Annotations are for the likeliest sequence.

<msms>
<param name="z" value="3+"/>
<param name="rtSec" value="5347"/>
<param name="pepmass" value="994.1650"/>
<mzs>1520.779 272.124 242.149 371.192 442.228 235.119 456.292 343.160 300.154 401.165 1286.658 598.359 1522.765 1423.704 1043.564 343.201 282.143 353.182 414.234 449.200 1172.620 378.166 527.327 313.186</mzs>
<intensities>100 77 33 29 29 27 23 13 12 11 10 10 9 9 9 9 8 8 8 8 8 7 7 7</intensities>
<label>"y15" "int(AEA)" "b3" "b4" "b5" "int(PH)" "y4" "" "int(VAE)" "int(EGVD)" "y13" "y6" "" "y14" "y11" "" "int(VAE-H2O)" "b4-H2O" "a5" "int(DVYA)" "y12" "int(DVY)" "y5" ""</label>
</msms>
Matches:
1. AVAEAVEGVDVYAWPHNETSTGVAAPIAR (90%)
PTMs: none | Chemical formula: C132H202N36O43 | Theoretical neutral mass: 2979.4726 Da | Bonds covered: 11 of 28 | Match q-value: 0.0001 | Stretches of unproven order: A1-A3, V6-W14, T19-V23, P26-R29

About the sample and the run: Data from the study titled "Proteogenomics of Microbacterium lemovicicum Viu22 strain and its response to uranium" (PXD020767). The biological material was derived from Microbacterium sp. LEw-1055. Recorded for this sample: strain: Viu22. Protein cleavage by trypsin. Acquired on Q Exactive HF.